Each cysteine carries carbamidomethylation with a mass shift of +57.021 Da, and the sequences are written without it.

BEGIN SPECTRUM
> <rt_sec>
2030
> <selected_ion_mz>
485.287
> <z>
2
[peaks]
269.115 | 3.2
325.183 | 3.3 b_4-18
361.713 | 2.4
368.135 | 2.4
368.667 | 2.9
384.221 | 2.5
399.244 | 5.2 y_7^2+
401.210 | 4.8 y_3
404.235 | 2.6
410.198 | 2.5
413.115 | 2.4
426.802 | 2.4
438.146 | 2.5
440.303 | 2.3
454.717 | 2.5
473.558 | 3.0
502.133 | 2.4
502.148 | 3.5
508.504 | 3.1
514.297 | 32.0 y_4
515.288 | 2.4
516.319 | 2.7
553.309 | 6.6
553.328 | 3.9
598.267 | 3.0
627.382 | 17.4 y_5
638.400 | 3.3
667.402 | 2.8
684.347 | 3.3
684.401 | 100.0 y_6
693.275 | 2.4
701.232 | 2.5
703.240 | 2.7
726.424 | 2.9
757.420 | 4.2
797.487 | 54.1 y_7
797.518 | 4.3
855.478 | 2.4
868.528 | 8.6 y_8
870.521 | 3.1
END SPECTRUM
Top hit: TALGLLRPE
Estimated confidence: 0.99
Modifications: none | Elemental formula: C43H76N12O13 | Monoisotopic mass: 968.5655 Da | Intensity explained: 70% | Bonds covered: 6 of 8 | Protein match: Organic solvent resistance transport system ATP-binding protein (CCNA_03810, A0A0H3CG33) | Protein positions: 52-60 | Taxon: Caulobacter vibrioides | Measured neutral mass: 968.559 Da

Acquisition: The sample was taken from Caulobacter vibrioides NA1000. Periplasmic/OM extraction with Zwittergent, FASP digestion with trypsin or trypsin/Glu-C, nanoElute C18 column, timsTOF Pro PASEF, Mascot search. The sample: strain: NA1000; medium: PYE. Digestion was done with trypsin. The measurements were made on timsTOF Pro.